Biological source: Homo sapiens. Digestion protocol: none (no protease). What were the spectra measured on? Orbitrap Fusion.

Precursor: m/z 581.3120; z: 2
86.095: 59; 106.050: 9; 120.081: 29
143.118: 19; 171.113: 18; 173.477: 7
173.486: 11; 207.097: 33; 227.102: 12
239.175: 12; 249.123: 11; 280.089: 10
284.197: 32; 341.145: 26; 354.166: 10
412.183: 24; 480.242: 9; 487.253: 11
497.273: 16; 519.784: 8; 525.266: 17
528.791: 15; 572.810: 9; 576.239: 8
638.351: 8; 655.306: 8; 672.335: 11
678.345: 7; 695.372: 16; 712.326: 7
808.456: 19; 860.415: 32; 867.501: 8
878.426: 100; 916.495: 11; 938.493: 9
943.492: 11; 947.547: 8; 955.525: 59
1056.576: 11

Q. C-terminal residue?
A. The residue is serine (S).

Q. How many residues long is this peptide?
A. 11 residues in total.

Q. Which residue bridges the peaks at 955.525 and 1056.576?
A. That is a gap of 101.051, so it matches threonine (T) (residue mass 101.048).

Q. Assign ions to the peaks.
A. Imm-L/I 86.095, y1 106.050, Imm-F 120.081, a2 143.118, b2 171.113, y2 207.097, int PE 227.102, int FT 249.123, b3 284.197, int PEN 341.145, y3 354.166, int PENA 412.183, int PENAL 525.266, int PENALF 672.335, b7-17 678.345, b7 695.372, b8 808.456, y8-18 860.415, y8 878.426, b9-17 938.493, b9 955.525, b10 1056.576

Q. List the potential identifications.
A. GLLPENALFTS
Match confidence: 99%

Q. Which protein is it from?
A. Autophagy-related protein 9A (ATG9A, Q7Z3C6), residues 597 to 607.

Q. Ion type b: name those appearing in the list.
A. b2, b3, b7, b8, b9 and b10.

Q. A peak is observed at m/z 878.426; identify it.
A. What appears at m/z 878.426 is y8, namely the last 8 residues (PENALFTS), charge 1+.

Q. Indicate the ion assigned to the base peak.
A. For m/z 878.426, the assignment is y8: the last 8 residues (PENALFTS), charge 1+.